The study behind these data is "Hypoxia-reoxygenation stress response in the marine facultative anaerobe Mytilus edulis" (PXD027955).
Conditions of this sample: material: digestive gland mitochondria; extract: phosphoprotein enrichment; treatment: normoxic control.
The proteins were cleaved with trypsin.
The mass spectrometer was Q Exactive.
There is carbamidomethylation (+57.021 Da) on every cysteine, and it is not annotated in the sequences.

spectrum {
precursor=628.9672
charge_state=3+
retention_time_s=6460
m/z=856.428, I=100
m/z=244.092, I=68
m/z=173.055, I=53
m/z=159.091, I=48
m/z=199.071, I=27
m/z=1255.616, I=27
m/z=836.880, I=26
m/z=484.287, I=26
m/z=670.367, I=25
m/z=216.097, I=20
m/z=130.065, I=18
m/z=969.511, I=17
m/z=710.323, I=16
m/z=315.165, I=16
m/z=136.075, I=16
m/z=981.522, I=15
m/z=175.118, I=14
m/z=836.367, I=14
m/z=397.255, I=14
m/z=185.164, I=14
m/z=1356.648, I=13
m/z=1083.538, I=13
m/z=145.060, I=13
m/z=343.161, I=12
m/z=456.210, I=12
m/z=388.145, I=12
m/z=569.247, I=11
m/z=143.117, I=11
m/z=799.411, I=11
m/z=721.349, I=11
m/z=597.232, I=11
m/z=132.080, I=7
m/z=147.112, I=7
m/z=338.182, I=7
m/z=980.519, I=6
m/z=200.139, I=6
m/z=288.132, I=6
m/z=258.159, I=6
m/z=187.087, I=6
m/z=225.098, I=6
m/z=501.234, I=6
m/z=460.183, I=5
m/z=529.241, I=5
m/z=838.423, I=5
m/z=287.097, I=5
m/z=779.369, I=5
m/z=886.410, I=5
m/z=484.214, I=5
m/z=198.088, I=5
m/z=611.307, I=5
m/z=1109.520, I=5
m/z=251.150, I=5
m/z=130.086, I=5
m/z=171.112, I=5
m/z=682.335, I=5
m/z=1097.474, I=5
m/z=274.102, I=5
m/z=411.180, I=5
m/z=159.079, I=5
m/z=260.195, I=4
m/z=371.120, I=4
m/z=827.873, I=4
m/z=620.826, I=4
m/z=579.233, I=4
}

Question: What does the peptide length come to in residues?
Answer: The peptide is 17 residues long.

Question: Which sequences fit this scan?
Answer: N(+0.98)GAVWTGDNIGEWSHLK
Est. probability: 95%
Alternative assignments: none close

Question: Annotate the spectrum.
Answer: 856.43 [y7], 244.09 [b3], 173.06 [b2], 159.09 [imm W], 1255.62 [y11], 484.29 [y4], 670.37 [y5], 216.10 [a3], 969.51 [y8], 315.17 [a4], 397.26 [y3], 1356.65 [y12], 145.06 [a2], 343.16 [b4], 388.15 [int TGDN], 143.12 [int AV-28], 799.41 [y6], 147.11 [y1], 338.18 [int SHL], 288.13 [int WT], 225.10 [int SH], 460.18 [int WTGD], 529.24 [b5], 838.42 [y7-18], 287.10 [int GDN], 251.15 [int HL], 130.09 [y1-17], 171.11 [int AV], 274.10 [int TGD], 411.18 [int WSH], 260.20 [y2]

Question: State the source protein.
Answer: Glucosidase II subunit alpha (MEDL_10364, A0A8S3QER1), residues 582 to 598.

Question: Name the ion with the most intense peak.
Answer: m/z 856.428 is y7: the last 7 residues (GEWSHLK), charge 1+.